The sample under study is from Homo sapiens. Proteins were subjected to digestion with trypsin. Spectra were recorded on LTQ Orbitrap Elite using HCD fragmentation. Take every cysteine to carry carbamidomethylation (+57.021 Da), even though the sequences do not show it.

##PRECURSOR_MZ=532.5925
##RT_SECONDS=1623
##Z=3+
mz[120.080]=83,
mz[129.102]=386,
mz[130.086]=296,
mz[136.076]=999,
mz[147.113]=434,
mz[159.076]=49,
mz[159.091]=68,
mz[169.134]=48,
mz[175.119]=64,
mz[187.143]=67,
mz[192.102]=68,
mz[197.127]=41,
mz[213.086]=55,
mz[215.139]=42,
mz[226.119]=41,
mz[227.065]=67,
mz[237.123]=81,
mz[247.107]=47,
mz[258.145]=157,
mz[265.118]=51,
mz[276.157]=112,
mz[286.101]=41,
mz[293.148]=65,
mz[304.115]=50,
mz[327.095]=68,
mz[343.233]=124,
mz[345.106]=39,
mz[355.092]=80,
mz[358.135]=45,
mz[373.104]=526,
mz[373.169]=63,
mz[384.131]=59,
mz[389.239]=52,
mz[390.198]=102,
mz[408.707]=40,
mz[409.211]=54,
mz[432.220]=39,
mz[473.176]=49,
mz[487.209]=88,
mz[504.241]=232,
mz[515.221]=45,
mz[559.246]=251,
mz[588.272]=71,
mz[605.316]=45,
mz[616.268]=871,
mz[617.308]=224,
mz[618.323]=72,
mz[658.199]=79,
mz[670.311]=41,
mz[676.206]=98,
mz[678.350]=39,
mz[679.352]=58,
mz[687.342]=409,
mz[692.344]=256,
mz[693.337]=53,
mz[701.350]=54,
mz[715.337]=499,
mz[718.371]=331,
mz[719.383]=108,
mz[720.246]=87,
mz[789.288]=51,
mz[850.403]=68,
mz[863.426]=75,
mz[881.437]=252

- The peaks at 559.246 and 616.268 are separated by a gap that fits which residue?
  The residue mass of glycine (G) is 57.021, which matches the gap of 57.022.

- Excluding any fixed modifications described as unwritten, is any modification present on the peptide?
  No, nothing to report.

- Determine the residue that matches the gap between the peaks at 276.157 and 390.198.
  The difference is 114.041, which corresponds to asparagine (N), residue mass 114.043.

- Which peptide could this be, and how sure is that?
  RTEGDGVYTLNNEK
Probability: 0.99

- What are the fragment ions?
  y1-H2O = 129.102, y1-NH3 = 130.086, imm Y = 136.076, y1 = 147.113, int TL-CO = 187.143, int TL-H2O = 197.127, int TL = 215.139, int YT-CO = 237.123, int YT-H2O = 247.107, y2-H2O = 258.145, int YT = 265.118, y2 = 276.157, int NNE = 358.135, y3-NH3 = 373.169, y3 = 390.198, y7-H2O^2+ = 432.220, y4-NH3 = 487.209, y4 = 504.241, b5 = 559.246, a6 = 588.272, b6 = 616.268, a7 = 687.342, y6-NH3 = 701.350, b7 = 715.337, y6 = 718.371, y7-H2O = 863.426, y7 = 881.437

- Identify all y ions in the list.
  y1, y2, y3, y4, y6 and y7.